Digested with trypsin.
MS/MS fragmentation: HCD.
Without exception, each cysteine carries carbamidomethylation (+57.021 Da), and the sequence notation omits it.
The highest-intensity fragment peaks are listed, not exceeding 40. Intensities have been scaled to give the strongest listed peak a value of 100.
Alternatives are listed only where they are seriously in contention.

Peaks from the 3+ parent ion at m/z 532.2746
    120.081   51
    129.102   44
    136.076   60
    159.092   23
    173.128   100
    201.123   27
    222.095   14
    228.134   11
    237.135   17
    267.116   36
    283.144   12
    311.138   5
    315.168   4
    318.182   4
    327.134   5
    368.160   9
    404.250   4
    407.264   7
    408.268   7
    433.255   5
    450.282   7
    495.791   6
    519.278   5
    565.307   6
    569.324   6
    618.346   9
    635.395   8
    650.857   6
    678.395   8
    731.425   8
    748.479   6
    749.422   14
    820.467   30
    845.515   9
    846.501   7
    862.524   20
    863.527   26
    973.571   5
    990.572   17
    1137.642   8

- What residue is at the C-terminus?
  Lysine [K].

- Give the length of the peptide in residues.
  Length: 13 residues.

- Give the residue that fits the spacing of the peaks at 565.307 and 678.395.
  The separation is 113.088, consistent with leucine or isoleucine (L/I) at residue mass 113.084.

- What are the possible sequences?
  {"MYYFGIAALDRFK": "99%"}

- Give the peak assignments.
  immonium Y (136.076) | immonium F (120.081) | y1-H2O (129.102) | a2 (267.116) | y7 (820.467) | y9 (990.572) | internal YF-CO (283.144) | internal YFG (368.160) | y5 (678.395) | y6-H2O (731.425) | y10 (1137.642) | y3 (450.282) | y10++ (569.324) | y4 (565.307) | y9++ (495.791) | y11++ (650.857) | y3-NH3 (433.255) | internal YF (311.138) | internal YY (327.134) | internal FGI (318.182)

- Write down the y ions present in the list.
  y3, y4, y5, y7, y9, y10 and y11.

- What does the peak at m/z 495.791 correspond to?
  m/z 495.791 is identified as y9++, representing the last 9 residues (GIAALDRFK), charge 2+.

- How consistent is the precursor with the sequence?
  Calculated m/z: 532.2744; error: +0.4 ppm.

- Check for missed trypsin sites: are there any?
  No cut occurred after R11, so the count is 1.